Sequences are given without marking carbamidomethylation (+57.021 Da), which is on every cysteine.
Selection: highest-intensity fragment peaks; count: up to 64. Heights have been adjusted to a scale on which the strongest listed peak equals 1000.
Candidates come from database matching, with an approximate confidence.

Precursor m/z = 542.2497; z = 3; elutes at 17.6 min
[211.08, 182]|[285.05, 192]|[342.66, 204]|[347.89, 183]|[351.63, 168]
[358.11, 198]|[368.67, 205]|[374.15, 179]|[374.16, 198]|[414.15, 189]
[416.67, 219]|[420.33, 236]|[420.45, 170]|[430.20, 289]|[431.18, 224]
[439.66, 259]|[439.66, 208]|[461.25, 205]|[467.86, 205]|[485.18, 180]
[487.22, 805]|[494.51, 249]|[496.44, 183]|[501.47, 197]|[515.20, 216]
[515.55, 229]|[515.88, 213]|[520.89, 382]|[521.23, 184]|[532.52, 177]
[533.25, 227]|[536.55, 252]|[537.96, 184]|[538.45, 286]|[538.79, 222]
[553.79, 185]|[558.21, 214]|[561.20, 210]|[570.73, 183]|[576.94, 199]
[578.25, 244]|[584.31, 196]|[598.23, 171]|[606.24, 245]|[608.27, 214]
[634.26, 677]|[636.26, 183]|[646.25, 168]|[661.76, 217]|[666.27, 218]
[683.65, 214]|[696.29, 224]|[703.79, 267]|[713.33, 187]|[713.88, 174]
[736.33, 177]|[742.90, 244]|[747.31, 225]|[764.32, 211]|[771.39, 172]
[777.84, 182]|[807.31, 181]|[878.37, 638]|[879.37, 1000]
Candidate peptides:
- AFSHYSANLM(ox)GPEGK - 0.99
Modifications: oxidation on M10
Monoisotopic mass: 1623.7351 Da
Precursor error: -4.8 ppm
From protein: 60S large subunit ribosomal protein uL3 (A0A7L5NVJ1)
Protein positions: 129-143
Observed mass: 1623.727 Da
Order not shown by the fragments: A1-F2, S3-Y5, S6-A7, P12-K15
Peak assignments: 430.20 y4, 487.22 y5, 634.26 y6, 747.31 y7, 703.79 y13²⁺, 606.24 b5, 764.32 b7, 878.37 b8, 439.66 b8²⁺, 496.44 b9²⁺, 598.23 b11²⁺

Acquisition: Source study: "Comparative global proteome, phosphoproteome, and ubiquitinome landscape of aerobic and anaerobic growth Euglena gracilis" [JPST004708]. Biological source: Euglena gracilis. The protein sample was treated with trypsin for digestion. Expect fragment mass errors of up to 0.5 m/z.